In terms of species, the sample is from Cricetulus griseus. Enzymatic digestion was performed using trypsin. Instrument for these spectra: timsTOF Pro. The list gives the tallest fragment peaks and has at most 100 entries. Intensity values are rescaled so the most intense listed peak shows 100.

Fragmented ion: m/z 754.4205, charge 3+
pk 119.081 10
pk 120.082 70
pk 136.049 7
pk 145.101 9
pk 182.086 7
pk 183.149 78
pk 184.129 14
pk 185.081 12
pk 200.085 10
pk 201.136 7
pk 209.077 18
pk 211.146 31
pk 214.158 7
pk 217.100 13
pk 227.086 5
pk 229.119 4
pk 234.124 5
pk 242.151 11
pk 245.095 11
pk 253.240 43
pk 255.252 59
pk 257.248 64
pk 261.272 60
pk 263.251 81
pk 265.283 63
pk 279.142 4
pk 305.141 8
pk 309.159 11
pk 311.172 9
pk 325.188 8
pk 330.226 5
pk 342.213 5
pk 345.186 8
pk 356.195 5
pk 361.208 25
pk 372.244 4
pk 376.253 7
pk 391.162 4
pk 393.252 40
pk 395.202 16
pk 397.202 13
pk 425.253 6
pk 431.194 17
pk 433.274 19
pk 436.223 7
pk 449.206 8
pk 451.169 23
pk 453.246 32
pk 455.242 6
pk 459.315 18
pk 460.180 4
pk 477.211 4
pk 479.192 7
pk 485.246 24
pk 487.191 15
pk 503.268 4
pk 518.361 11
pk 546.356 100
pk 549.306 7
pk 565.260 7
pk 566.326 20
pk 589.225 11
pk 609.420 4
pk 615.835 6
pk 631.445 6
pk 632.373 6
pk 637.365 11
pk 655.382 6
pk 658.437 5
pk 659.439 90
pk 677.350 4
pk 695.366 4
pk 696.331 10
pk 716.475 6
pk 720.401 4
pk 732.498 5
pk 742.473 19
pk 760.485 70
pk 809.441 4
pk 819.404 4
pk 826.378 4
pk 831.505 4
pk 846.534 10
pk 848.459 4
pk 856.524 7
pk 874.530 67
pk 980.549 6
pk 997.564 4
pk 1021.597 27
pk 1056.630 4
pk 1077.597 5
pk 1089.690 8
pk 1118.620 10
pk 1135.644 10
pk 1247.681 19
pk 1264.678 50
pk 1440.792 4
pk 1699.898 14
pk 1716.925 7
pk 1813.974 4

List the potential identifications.
- (tmtpro)-AGLITNFNEPINQIATQI: 99%

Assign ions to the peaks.
immonium F 120.082
y(2)-18 242.151
internal-PIN 325.188
internal-INQ 356.195
y(3) 361.208
b(1) 376.253
internal-FNE 391.162
b(2) 433.274
internal-PINQ 453.246
internal-TNFN 477.211
a(3) 518.361
b(3) 546.356
internal-PINQI 566.326
a(4) 631.445
internal-PINQIA 637.365
y(6)-18 655.382
b(4) 659.439
b(5)-18 742.473
b(5) 760.485
a(6) 846.534
b(6)-18 856.524
b(6) 874.530
y(9)-17 980.549
y(9) 997.564
b(7) 1021.597
b(8)-17 1118.620
b(8) 1135.644
b(9) 1264.678
b(13)-17 1699.898
b(13) 1716.925

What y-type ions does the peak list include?
y3 and y9.

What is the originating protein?
Importin-11 (Ipo11, A0A8C2LVK9), residues 92 to 109; number of other genes with the same peptide: 1.

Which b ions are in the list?
b1, b2, b3, b4, b5, b6, b7, b8, b9 and b13.